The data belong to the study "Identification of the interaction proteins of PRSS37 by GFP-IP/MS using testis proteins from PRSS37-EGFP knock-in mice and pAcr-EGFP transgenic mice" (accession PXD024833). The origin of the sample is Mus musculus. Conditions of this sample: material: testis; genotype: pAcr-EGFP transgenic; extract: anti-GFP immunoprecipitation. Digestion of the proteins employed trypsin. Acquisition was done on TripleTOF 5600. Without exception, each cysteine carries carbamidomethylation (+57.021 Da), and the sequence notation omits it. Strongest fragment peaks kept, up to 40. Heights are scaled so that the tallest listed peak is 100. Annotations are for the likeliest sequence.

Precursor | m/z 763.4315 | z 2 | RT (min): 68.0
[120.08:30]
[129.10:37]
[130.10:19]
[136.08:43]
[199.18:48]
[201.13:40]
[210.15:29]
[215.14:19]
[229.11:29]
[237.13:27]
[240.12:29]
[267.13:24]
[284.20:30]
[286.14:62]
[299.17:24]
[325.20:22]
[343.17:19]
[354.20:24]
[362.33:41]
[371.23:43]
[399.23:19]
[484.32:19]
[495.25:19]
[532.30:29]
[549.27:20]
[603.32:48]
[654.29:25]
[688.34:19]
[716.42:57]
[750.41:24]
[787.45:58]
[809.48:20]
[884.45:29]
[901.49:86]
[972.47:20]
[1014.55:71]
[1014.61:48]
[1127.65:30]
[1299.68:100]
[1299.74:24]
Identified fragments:
* 603.32 = y6
* 787.45 = y8
* 901.49 = y9
* 1014.55 = y10
* 1127.65 = y11
* 1299.68 = y13
* 284.20 = b3
* 884.45 = y9-NH3
* 199.18 = a2
* 286.14 = int LGD
* 299.17 = int LNA
Match: ILGDILNALANVSGR - 99%
Modified residues: none
Chemical formula: C66H116N20O21
Calculated monoisotopic mass: 1524.8624 Da
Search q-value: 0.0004
Taxon: Mus musculus
Precursor neutral mass: 1524.848 Da